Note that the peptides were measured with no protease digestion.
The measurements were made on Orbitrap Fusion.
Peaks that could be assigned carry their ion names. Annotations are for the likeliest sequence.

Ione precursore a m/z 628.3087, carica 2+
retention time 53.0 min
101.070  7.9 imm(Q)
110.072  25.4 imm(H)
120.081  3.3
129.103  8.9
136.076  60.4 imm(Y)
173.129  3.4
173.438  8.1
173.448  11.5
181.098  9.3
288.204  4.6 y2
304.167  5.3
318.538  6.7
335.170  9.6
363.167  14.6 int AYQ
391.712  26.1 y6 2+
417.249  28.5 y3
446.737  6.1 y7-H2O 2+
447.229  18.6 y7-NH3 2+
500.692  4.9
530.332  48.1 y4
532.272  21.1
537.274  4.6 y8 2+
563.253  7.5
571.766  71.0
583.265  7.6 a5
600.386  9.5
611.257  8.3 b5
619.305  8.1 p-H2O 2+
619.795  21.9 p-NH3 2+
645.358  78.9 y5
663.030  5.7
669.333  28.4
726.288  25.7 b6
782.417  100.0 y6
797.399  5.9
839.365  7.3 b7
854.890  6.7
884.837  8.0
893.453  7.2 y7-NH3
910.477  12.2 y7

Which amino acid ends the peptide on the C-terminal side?
Residue: leucine or isoleucine (L/I).

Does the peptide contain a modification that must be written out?
Yes, record cyclisation to pyroglutamate on the N-terminus.

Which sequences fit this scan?
- [-17.0265]-QAYQHDLERL (firm, 99%)

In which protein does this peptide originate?
Rho guanine nucleotide exchange factor 18 (ARHGEF18, Q6ZSZ5), residues 1114 to 1123.

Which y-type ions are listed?
y2, y3, y4, y5, y6, y7 and y8.